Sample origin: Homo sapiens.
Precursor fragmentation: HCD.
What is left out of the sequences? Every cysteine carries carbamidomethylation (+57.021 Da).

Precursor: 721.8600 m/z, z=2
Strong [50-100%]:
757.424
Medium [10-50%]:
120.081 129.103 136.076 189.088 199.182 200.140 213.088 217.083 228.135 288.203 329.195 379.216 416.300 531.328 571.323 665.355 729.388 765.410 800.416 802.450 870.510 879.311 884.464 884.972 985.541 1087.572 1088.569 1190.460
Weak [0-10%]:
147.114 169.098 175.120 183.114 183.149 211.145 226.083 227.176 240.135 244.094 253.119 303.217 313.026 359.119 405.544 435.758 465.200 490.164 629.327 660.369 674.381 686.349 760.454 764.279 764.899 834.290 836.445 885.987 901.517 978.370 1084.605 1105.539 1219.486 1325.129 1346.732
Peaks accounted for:
y6 757.424
y3 416.300
y8 985.541
y6++ 379.216
y7 870.510
y4 531.328
y1-H2O 129.103
y1 147.114
y7++ 435.758
y2 303.217
y5 660.369
b3-H2O 226.083
b4 359.119
y12++ 686.349
y9 1084.605
b3 244.094
Likeliest peptide: AGDDVDLPEDLRK
Confidence: very high
Competing matches: none
Mods: none | Chemical formula: C60H99N17O24 | Theoretical neutral mass: 1441.7049 Da | From protein: Complexin-4 (CPLX4, Q7Z7G2) | Location: 96-108 | Protein's organism: Homo sapiens